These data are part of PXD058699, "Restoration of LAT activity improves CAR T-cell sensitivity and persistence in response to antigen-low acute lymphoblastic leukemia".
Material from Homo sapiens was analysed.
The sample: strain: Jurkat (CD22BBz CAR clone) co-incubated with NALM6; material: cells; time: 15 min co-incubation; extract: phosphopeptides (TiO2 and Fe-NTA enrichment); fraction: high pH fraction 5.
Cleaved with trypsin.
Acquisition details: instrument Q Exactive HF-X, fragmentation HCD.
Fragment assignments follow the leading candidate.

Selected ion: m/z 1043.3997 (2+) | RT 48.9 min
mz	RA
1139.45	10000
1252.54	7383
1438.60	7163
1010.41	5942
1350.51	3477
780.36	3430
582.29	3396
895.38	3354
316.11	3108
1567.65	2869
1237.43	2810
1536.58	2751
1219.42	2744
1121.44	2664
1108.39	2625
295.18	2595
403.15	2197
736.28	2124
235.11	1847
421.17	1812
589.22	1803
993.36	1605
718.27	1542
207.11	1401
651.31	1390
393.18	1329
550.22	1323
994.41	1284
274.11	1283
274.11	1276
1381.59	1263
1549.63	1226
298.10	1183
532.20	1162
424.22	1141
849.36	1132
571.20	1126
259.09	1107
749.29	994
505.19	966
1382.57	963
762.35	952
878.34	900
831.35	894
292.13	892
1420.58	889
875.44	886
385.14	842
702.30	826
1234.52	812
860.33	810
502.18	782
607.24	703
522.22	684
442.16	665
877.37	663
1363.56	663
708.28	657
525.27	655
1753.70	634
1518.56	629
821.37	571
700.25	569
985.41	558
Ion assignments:
1139.45: y10-H3PO4
1252.54: y11-H3PO4
1438.60: y13-H3PO4
1010.41: y9-H3PO4
1350.51: y11
780.36: y7-H3PO4
582.29: y5
895.38: y8-H3PO4
316.11: GEE internal
1567.65: y14-H3PO4
1237.43: y10
1536.58: y13
1219.42: y10-H2O
1108.39: y9
295.18: y2
736.28: b7
235.11: b2
421.17: b4
589.22: b6-H2O
993.36: y8
718.27: b7-H2O
207.11: a2
651.31: y6-H3PO4
393.18: a4
550.22: b5
994.41: p-H3PO4^2+
274.11: b3-H2O
274.11: SGE internal
1381.59: y12-H3PO4
298.10: GEE-H2O internal
532.20: b5-H2O
424.22: y3
849.36: b8
259.09: EE internal
749.29: y6
878.34: y7
831.35: b8-H2O
292.13: b3
860.33: y7-H2O
607.24: b6
522.22: a5
877.37: y16-H3PO4^2+
708.28: a7
525.27: y4
1753.70: y16-H3PO4
1518.56: y13-H2O
821.37: a8
Proposed sequence: FSGEEGEIEDDES(ph)GTENR(+6)
Reliability: 0.99
Chemical formula: C73[13C]6H119N22O42P; Monoisotopic mass: 2084.7791 Da; Explained intensity: 85%; Bonds covered: 15 of 17; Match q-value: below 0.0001; From protein: Thyroid hormone receptor-associated protein 3 (THRAP3, Q9Y2W1); Protein positions: 927-944; Species: Homo sapiens; Stretches of unproven order: F1-S2, N17-R18